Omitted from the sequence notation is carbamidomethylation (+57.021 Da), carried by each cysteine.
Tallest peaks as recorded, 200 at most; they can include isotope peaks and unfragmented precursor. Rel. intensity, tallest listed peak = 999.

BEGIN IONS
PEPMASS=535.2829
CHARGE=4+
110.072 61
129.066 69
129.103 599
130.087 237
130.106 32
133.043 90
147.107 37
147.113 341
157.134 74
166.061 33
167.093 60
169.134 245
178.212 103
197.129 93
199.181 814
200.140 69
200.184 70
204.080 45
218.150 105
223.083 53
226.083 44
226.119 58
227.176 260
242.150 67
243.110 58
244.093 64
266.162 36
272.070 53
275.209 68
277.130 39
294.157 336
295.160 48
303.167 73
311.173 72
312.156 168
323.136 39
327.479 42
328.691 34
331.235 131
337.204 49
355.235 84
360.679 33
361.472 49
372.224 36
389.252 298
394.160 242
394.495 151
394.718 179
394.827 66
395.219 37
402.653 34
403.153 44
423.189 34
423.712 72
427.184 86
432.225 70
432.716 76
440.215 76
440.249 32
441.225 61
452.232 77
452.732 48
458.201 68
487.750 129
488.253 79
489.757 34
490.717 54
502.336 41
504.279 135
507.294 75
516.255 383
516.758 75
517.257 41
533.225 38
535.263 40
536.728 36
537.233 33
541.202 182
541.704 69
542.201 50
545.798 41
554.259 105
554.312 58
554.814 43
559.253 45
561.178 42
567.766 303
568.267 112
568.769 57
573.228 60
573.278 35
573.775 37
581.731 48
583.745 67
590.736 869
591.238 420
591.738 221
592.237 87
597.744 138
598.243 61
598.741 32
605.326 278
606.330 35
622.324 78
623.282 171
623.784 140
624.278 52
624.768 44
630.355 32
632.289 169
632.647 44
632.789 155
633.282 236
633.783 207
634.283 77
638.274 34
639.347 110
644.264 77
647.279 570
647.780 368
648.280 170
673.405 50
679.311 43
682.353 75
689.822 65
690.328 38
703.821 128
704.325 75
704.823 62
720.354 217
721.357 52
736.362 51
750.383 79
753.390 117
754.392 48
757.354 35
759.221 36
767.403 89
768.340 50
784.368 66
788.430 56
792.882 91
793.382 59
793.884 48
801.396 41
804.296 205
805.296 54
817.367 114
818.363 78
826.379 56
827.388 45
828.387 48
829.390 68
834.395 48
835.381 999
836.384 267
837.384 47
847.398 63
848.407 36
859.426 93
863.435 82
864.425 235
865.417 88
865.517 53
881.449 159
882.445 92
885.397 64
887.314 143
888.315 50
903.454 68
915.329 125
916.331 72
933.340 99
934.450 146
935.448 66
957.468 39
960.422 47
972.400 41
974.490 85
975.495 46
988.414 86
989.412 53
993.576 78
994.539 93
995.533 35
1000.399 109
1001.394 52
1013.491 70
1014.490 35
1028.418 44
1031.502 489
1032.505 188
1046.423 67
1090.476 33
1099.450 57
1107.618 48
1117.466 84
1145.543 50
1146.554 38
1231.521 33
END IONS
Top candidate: LLQAKPVDQNPVDDTN(deam)NKK
ID confidence: very likely, 90%
Other possibilities: LLQAKPVDQNPVDDTNN(deam)KK, long shot, 5%
Chemical formula: C91H152N26O33
Monoisotopic mass: 2137.1015 Da
Cleavages seen: 14 of 18
Residues whose order the peaks leave open: A4-K5, P6-D8
Fragment annotation for the leading candidate:
129.103 y1-H2O
130.087 y1-NH3
130.106 y1-H2O isotope
147.113 y1
199.181 a2
200.184 a2 isotope
227.176 b2
275.209 y2
303.167 y5++
311.173 internal-NPV
312.156 y8+++
355.235 b3
360.679 y6++
372.224 y3-NH3
389.252 y3
427.184 internal-PVDD
440.215 internal-PVDQ
440.249 internal-KPVD
504.279 y4
516.255 y9++
516.758 y9++ isotope
517.257 y9++ 2nd isotope
545.798 b10-NH3++
554.259 internal-PVDQN
554.312 b10++
554.814 b10++ isotope
573.278 y10++
573.775 y10++ isotope
605.326 y5
606.330 y5 isotope
720.354 y6
721.357 y6 isotope
767.403 b14++
784.368 y14-NH3++
792.882 y14++
793.382 y14++ isotope
793.884 y14++ 2nd isotope
817.367 y7-H2O
818.363 y7-H2O isotope
835.381 y7
836.384 y7 isotope
837.384 y7 2nd isotope
865.517 b8
934.450 y8
935.448 y8 isotope
993.576 b9
1013.491 y9-H2O
1014.490 y9-H2O isotope
1031.502 y9
1032.505 y9 isotope
1107.618 b10
1145.543 y10
1146.554 y10 isotope

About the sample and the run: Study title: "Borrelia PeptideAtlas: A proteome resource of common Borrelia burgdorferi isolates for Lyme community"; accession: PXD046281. The analysed material came from Borreliella burgdorferi.